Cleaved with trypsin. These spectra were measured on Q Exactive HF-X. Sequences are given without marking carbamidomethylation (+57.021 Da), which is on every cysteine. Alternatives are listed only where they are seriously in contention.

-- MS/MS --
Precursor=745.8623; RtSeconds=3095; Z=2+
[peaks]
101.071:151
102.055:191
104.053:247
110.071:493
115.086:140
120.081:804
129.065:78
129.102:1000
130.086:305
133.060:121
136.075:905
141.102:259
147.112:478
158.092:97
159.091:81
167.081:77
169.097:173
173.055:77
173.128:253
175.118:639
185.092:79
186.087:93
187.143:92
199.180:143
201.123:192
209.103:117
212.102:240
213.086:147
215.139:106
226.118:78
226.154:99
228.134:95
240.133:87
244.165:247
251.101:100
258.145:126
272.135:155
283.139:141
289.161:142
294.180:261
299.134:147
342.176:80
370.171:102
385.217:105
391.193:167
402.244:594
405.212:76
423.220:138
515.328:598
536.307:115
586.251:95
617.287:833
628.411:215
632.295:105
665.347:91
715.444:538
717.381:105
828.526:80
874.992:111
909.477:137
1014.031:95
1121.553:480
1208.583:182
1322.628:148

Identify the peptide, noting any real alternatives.
APNSPDMLEIEFK (prob. 99%)

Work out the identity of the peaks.
imm. E at 102.055 | imm. M at 104.053 | imm. F at 120.081 | y1-H2O at 129.102 | y1-NH3 at 130.086 | a2 at 141.102 | y1 at 147.112 | b2 at 169.097 | b3 at 283.139 | y2 at 294.180 | internal-PNS at 299.134 | a4 at 342.176 | b4 at 370.171 | y3-H2O at 405.212 | y3 at 423.220 | y4 at 536.307 | internal-PDMLE at 586.251 | y5 at 665.347 | y7 at 909.477 | y9 at 1121.553 | y10 at 1208.583 | y11 at 1322.628

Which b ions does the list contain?
b2, b3 and b4.

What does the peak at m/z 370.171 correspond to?
m/z 370.171: b4, the first 4 residues (APNS), charge 1+.

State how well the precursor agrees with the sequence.
Expected m/z 745.8634; deviation -1.5 ppm.

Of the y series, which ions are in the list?
y1, y2, y3, y4, y5, y7, y9, y10 and y11.